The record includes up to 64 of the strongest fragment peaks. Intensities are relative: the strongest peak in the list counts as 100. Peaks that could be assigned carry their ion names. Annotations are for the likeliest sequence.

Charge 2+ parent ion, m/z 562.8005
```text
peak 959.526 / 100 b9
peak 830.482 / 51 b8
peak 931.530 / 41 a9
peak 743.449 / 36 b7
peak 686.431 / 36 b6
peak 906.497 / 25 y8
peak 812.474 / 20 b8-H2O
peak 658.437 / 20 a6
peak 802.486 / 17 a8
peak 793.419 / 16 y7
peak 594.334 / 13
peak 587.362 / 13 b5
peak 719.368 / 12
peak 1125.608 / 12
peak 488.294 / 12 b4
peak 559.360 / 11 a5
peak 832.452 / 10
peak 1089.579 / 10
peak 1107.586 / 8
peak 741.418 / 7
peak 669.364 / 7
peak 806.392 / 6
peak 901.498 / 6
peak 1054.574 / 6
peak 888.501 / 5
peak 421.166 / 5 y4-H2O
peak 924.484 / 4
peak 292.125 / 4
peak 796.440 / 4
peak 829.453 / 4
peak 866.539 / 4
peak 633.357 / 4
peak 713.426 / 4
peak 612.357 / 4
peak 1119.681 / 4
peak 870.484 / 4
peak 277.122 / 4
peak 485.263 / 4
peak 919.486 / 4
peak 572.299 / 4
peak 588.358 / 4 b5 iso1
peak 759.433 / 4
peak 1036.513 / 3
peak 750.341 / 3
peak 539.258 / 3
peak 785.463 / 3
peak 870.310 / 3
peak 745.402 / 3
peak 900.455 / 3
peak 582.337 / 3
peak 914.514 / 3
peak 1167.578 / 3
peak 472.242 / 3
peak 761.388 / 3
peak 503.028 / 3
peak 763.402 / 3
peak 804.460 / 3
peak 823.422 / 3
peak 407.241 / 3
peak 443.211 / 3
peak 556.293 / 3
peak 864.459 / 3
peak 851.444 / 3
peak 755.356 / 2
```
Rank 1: AFIRVVGSEF (confident)
Calculated monoisotopic mass: 1123.6026 Da
Mass error: -14.3 ppm
Share of listed intensity explained: 64%
Backbone bonds with an ion: 8 of 9
Taxon: Homo sapiens
Observed mass: 1123.586 Da

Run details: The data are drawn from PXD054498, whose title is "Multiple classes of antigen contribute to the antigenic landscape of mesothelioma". Species sampled: Homo sapiens. Experimental condition: material: pleural effusion cells; clinical group: epithelioid malignant pleural mesothelioma; extract: HLA class I peptides (W6/32 immunoprecipitation). Data were acquired on peptides that had not been treated with a protease. Data acquired on Bruker Daltonics timsTOF series.